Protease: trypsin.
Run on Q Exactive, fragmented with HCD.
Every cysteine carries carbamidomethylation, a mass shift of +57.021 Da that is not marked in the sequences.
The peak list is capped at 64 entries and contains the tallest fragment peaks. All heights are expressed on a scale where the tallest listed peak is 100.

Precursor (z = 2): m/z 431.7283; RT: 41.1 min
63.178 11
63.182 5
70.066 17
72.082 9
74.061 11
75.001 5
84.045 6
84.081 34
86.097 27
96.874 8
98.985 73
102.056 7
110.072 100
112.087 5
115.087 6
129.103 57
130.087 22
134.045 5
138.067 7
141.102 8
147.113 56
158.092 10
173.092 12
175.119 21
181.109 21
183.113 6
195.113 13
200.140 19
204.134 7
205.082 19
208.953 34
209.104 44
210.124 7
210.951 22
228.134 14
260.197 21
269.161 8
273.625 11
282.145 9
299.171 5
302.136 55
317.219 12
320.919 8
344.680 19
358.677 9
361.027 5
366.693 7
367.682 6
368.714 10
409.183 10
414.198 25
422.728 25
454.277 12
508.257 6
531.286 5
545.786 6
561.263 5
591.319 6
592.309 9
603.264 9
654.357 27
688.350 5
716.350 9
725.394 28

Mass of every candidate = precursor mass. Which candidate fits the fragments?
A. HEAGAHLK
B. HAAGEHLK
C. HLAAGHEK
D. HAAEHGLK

Option D, HAAEHGLK.

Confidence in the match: strong, 90%
Peak annotations: 84.045 -> immonium E-18 | 84.081 -> immonium K-17 | 86.097 -> immonium L/I | 102.056 -> immonium E | 110.072 -> immonium H | 129.103 -> y1-18 | 130.087 -> y1-17 | 147.113 -> y1 | 181.109 -> a2 | 209.104 -> b2 | 260.197 -> y2 | 273.625 -> b5^2 | 302.136 -> b6^2 | 317.219 -> y3 | 358.677 -> b7^2 | 409.183 -> b4 | 422.728 -> prec-18^2 | 454.277 -> y4 | 603.264 -> b6 | 654.357 -> y6 | 688.350 -> a7 | 716.350 -> b7 | 725.394 -> y7